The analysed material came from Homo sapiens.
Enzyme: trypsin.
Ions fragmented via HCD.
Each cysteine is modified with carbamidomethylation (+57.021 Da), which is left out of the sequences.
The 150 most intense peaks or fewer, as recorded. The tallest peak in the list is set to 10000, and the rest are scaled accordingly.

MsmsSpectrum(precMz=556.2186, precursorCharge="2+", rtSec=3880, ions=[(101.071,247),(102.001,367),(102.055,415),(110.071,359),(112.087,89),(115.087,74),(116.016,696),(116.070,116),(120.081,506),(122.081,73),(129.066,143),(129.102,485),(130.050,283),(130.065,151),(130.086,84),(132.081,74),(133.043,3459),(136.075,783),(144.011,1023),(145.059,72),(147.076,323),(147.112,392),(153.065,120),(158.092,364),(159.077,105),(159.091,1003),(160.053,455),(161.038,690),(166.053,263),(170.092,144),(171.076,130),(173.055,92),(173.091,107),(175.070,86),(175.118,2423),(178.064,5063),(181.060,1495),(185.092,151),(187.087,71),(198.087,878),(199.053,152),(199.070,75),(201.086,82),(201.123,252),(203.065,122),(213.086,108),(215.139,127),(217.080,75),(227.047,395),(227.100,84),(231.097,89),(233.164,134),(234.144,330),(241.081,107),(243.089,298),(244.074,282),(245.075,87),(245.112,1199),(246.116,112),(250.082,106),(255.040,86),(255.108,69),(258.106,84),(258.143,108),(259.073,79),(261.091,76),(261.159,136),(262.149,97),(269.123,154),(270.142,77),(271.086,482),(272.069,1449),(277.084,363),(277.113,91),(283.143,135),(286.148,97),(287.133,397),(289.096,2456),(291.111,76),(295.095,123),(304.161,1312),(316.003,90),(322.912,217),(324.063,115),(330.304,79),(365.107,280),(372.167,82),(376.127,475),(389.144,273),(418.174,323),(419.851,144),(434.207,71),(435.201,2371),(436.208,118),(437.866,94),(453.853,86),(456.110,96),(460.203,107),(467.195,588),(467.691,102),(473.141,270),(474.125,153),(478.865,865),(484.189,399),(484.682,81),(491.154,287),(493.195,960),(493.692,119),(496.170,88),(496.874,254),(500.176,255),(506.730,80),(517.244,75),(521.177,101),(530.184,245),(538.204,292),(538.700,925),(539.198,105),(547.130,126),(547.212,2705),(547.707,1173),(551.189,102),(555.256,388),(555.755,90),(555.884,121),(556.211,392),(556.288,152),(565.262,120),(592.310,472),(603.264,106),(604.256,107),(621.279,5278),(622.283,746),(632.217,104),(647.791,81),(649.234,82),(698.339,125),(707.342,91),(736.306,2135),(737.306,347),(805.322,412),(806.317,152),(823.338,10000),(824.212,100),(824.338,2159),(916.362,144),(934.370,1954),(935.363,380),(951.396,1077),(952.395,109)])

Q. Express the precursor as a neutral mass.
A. Using (m/z − 1.00728) × 2, the mass is 1110.423 Da.

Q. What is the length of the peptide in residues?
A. Its length is 8 residues.

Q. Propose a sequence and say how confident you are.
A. CQSDWMER (99%)

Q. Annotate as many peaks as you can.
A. 823.34 y6, 621.28 y4, 133.04 a1, 547.21 prec-H2O 2+, 289.10 b2, 175.12 y1, 435.20 y3, 824.34 y6 isotope, 736.31 y5, 934.37 y7-NH3, 272.07 b2-NH3, 304.16 y2, 547.71 prec-NH3 2+, 951.40 y7, 159.09 imm(W), 622.28 y4 isotope, 467.20 y7-H2O 2+, 271.09 b2-H2O, 376.13 b3, 102.06 imm(E), 805.32 y6-H2O, 287.13 y2-NH3, 158.09 y1-NH3, 737.31 y5 isotope, 418.17 y3-NH3, 491.15 b4, 389.14 SDW internal, 473.14 b4-H2O, 101.07 imm(Q), 474.13 b4-NH3, 203.07 SD internal, 436.21 y3 isotope, 952.40 y7 isotope, 604.26 y4-NH3, 603.26 y4-H2O, 467.69 y7-NH3 2+, 286.15 y2-H2O, 112.09 imm(R-NH3), 175.07 SD-CO internal, 261.09 ME internal

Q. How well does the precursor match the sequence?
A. The expected m/z is 556.2184, making the error +0.3 ppm.